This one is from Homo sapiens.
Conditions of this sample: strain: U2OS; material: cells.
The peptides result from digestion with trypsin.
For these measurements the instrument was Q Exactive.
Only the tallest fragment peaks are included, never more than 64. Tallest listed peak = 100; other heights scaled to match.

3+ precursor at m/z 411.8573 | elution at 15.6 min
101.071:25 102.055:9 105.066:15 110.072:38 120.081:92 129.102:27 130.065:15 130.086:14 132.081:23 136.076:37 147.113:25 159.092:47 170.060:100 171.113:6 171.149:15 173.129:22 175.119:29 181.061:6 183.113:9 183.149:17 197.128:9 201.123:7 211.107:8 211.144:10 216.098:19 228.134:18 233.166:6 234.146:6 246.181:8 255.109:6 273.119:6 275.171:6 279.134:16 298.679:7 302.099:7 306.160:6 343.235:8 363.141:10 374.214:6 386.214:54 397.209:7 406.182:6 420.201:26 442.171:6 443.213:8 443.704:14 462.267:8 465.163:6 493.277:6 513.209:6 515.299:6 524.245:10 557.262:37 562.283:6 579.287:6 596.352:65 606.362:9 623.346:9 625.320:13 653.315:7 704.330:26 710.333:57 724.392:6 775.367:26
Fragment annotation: 175.119 -> y1, 306.160 -> y2, 420.201 -> y3, 557.262 -> y4, 279.134 -> y4^2, 704.330 -> y5, 775.367 -> y6, 524.245 -> y9^2, 443.704 -> y7-17^2, 442.171 -> b4-17, 513.209 -> b5-17, 406.182 -> prec-17^3, 255.109 -> int GSQ-18, 273.119 -> int GSQ, 101.071 -> imm Q, 110.072 -> imm H, 120.081 -> imm F, 159.092 -> imm W
Suggested sequence: WGSQAFHNMR [0.99]
Calculated mass: 1232.5509 Da
Matched intensity: 36%
Bond coverage: 7 of 9
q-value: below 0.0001
Source protein: Cytoplasmic aconitate hydratase (ACO1, P21399)
Precursor neutral mass: 1232.550 Da